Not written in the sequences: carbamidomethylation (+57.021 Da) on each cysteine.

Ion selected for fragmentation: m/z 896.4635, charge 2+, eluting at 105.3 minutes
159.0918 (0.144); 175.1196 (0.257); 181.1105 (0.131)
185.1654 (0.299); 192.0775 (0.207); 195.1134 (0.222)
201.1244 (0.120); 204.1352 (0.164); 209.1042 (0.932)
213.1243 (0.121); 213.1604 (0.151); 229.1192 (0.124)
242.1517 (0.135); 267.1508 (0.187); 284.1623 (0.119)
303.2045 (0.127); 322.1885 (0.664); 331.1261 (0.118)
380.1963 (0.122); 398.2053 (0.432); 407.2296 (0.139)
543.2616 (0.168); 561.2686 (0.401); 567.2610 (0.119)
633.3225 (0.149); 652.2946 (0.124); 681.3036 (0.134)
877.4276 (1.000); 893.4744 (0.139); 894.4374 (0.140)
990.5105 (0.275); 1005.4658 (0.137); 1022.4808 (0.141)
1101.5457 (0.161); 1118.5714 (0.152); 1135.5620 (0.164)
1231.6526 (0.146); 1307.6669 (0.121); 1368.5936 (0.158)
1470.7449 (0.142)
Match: AHLYWDIFINSEVGK - 0.90
Modified residues: none; Chemical formula: C85H122N20O23; Mass error: +7.4 ppm; Bond coverage: 7 of 14; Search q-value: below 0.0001; Source protein: Uncharacterized protein (A0A8R2AQD5); Taxon: Bombyx mori; Observed mass: 1790.912 Da; Residues the ladder does not order: A1-H2, W5-I7, F8-I9, N10-E12, G14-K15
Fragment matches:
209.1042	b2
322.1885	b3
204.1352	y2
633.3225	y6
159.0918	imm W
1470.7449	y12
893.4744	y8
181.1105	a2
303.2045	y3
1307.6669	y11
331.1261	internal NSE

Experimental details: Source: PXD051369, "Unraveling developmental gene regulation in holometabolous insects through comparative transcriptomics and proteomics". Material from Bombyx mori was analysed. Developmental time course of the silkworm Bombyx mori covering egg, larval, pupal and adult stages, profiled by paired proteomics and 3' RNA-seq from the same whole-animal samples. Five pooled replicates per timepoint were measured by label-free single-shot proteomics to characterise stage-specific protein dynamics and compare them with transcripts and with Drosophila melanogaster. Sample details: material: whole animal; time: pupa, day 3 post-pupation; stage: pupa. The digestion used trypsin. Instrument: Orbitrap Exploris 480, HCD.